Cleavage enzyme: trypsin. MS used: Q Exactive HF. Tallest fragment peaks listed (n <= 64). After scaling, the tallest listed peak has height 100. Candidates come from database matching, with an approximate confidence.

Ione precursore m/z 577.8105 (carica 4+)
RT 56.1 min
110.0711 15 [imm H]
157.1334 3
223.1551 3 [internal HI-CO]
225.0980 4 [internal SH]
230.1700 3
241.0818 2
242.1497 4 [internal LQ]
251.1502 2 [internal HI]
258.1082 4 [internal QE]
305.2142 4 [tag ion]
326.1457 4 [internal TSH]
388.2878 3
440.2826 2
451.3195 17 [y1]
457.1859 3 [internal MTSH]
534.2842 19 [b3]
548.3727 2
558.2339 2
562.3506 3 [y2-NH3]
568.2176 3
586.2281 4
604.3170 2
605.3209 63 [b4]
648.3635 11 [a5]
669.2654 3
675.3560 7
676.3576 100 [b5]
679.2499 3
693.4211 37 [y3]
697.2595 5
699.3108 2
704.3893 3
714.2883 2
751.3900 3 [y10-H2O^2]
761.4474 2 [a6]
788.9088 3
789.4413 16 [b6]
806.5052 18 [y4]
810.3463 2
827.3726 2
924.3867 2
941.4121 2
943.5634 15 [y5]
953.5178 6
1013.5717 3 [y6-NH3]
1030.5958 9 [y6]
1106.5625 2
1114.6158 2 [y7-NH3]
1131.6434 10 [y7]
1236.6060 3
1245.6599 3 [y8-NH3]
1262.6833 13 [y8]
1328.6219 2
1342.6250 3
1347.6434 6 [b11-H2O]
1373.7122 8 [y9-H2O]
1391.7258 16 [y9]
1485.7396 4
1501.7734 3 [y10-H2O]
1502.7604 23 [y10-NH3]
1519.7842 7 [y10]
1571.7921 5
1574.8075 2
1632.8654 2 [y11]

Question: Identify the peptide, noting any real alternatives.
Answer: (+304.21)-GDGAALQEMTSHINQK(+304.21)
Confidence: very strong